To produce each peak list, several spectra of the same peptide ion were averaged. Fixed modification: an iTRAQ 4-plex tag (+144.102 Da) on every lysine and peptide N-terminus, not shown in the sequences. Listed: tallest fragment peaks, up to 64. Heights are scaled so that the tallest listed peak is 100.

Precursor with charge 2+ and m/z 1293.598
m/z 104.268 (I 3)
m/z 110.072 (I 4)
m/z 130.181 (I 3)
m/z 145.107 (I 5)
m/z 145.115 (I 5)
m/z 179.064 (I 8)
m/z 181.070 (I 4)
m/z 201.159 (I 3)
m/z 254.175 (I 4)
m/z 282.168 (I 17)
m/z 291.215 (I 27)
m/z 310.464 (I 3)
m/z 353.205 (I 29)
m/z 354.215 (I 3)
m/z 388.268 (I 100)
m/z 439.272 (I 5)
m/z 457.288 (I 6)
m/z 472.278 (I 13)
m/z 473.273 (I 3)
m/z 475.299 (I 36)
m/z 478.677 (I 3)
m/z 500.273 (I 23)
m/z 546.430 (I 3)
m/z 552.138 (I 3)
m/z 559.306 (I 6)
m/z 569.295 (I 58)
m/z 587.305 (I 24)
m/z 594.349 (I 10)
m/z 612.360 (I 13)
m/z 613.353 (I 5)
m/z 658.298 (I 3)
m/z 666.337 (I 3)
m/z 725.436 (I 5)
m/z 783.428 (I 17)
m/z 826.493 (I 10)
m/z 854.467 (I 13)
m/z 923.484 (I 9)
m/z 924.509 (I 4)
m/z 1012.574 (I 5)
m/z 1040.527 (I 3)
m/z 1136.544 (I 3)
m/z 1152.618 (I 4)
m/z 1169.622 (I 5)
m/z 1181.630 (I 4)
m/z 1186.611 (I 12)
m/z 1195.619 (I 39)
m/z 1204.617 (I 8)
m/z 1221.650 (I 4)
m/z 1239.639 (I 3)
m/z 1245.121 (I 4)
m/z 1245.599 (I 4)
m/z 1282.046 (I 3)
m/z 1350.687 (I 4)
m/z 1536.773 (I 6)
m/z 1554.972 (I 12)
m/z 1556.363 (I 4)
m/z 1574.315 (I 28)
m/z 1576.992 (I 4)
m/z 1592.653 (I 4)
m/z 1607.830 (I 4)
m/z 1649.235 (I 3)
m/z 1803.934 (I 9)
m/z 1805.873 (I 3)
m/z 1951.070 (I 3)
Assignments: 388.27 y2 | 569.30 b4-H2O | 475.30 y3 | 353.21 b2 | 291.22 y1 | 587.31 b4 | 500.27 b3 | 282.17 b1 | 783.43 b6 | 472.28 a3 | 612.36 y4 | 854.47 b7 | 594.35 y4-H2O | 826.49 y6 | 923.48 b8-H3PO4 | 559.31 a4 | 457.29 y3-H2O | 145.11 tag ion | 725.44 y5 | 613.35 y4 isotope | 1152.62 y10-H3PO4 | 110.07 imm. H | 254.18 a1 | 354.22 b2 isotope | 1239.64 y11-H3PO4 | 473.27 a3 isotope
Peptide: HAFSPVAS[+79.9663]VESAS[+79.9663]GETLHSPK
Conf.: toss-up, 45%
Also possible: HAFSPVASVES[+79.9663]AS[+79.9663]GETLHSPK, toss-up, 40%; HAFSPVAS[+79.9663]VES[+79.9663]ASGETLHSPK, long shot, 10%

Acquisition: The material is from Mus musculus. Fragmented by HCD.